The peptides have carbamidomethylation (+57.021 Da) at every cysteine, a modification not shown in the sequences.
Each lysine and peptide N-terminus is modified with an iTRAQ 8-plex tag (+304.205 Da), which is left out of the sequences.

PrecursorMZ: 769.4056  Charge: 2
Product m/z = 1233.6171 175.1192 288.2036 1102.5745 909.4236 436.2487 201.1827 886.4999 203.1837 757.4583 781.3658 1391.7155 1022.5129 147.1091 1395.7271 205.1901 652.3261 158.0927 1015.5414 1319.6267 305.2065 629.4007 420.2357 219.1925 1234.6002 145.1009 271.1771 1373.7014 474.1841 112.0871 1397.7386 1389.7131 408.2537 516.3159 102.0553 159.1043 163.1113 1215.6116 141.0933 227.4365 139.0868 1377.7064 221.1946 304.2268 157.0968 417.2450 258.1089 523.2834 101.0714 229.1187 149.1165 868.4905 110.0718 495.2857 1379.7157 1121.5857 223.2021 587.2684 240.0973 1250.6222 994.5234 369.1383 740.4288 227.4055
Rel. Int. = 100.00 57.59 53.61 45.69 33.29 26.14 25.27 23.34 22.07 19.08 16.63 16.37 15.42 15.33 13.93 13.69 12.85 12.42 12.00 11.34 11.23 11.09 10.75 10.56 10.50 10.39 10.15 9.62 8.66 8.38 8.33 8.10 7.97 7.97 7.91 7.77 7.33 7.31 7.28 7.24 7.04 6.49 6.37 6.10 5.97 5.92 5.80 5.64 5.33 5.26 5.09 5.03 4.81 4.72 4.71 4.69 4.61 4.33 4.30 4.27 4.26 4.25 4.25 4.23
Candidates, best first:
1. MSEEQLVELR, 99%
PTMs: only the fixed ones | Molecular formula: C58[13C]7H112N17[15N]O22S | Theoretical neutral mass: 1536.8124 Da | Precursor mass error: -10.3 ppm | Matched intensity: 53% | Bonds covered: 9 of 9 | Observed mass: 1536.797 Da | Residues the ladder does not order: none
Assignments:
  175.1192 y1
  288.2036 y2
  417.2450 y3
  516.3159 y4
  629.4007 y5
  757.4583 y6
  886.4999 y7
  1015.5414 y8
  1102.5745 y9
  436.2487 b1
  523.2834 b2
  652.3261 b3
  781.3658 b4
  909.4236 b5
  1022.5129 b6
  1121.5857 b7
  1250.6222 b8
  158.0927 y1-NH3
  271.1771 y2-NH3
  740.4288 y6-NH3
  868.4905 y7-H2O
  408.2537 a1
  495.2857 a2
  994.5234 a6
  229.1187 int. VE
  240.0973 int. EQ-H2O
  258.1089 int. EQ
  474.1841 int. SEEQ
  101.0714 imm(Q)
  102.0553 imm(E)
  112.0871 imm(R-NH3)

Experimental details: The material is from Capra hircus. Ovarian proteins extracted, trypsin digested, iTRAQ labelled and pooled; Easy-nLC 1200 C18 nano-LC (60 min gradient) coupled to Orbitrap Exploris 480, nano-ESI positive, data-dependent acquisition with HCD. Sample conditions: strain: Anhui white goat; material: ovary; itraq mix: prepubertal and pubertal ovaries. Protein digestion was performed with trypsin.